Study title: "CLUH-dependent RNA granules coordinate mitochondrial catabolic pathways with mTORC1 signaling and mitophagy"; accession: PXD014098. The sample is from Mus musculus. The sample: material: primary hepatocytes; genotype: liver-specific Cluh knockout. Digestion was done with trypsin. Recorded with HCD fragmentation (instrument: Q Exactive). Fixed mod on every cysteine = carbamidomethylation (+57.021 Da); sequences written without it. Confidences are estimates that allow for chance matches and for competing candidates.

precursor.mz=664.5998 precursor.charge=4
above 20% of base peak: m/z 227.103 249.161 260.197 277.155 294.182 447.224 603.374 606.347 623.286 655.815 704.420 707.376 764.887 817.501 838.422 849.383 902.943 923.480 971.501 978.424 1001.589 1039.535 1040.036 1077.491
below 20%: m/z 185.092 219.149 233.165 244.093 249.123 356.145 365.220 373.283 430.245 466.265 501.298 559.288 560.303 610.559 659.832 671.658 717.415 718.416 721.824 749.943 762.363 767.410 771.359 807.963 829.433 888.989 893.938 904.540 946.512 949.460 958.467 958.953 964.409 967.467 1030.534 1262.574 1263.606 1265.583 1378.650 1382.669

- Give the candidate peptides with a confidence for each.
  IYTSIGEDYDERVLPSITTEILK
Certainty: 99%
Close rivals: none found

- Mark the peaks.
  260.197 y(2), 373.283 y(3), 603.374 y(5), 704.420 y(6), 817.501 y(7), 904.540 y(8), 1001.589 y(9), 501.298 y(9)++, 749.943 y(13)++, 888.989 y(15)++, 946.512 y(16)++, 1039.535 y(18)++, 277.155 b(2), 721.824 b(12)++, 771.359 b(13)++, 1030.534 y(18)-H2O++, 447.224 b(4)-H2O, 560.303 b(5)-H2O, 762.363 b(13)-H2O++, 967.467 b(17)-H2O++, 249.161 a(2), 1040.036 y(18)++ M+1

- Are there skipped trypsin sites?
  Yes: after R12 (1 in all).